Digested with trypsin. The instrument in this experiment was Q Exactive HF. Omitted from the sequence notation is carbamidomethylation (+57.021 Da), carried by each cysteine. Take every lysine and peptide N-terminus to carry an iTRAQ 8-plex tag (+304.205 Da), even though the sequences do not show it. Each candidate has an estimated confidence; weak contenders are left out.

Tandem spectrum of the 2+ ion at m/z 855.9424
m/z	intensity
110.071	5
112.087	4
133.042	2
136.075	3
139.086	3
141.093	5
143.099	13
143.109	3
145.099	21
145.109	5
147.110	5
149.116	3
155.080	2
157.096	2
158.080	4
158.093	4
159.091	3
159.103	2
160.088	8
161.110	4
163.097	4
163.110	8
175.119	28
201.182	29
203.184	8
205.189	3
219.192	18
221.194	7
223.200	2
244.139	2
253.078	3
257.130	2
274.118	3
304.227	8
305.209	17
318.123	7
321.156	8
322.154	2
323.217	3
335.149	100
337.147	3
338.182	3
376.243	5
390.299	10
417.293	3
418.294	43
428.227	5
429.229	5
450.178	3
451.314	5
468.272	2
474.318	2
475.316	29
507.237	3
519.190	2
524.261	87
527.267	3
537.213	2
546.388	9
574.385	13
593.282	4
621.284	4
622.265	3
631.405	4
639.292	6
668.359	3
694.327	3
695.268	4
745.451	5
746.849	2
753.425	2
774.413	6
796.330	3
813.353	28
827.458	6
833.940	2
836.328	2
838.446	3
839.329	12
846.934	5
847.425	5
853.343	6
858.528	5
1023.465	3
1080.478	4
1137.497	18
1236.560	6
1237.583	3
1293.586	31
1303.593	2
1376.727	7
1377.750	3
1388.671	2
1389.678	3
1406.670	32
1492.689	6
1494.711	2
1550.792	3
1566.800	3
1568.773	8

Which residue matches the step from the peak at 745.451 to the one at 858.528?
The step is 113.077; leucine or isoleucine (L/I) has residue mass 113.084 and matches it.

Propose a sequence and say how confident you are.
LGVGGGLGTGTSDCR
Match probability: 99%

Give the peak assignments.
  335.149 y2
  418.294 b1
  1293.586 y14
  475.316 b2
  175.119 y1
  1137.497 y12
  574.385 b3
  390.299 a1
  546.388 a3
  1376.727 b13
  318.123 y2-NH3
  853.343 y8
  1236.560 y13
  847.425 parent-NH3^2+
  745.451 b6
  858.528 b7
  846.934 parent-H2O^2+
  1080.478 y11
  631.405 b4
  158.093 y1-NH3
  695.268 y6
  112.087 immonium R-NH3
  1023.465 y10
  796.330 y7
  450.178 y3
  157.096 internal GV
  133.042 immonium C(cam)
  836.328 y8-NH3
  519.190 y4-H2O
  537.213 y4

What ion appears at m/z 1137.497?
The signal at m/z 1137.497 is annotated y12: the last 12 residues (GGGLGTGTSDCR), charge 1+.

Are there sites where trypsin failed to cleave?
Zero missed sites.

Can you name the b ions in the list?
b1, b2, b3, b4, b6, b7 and b13.

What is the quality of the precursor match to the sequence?
By calculation the m/z is 855.9409, which means an error of +1.7 ppm.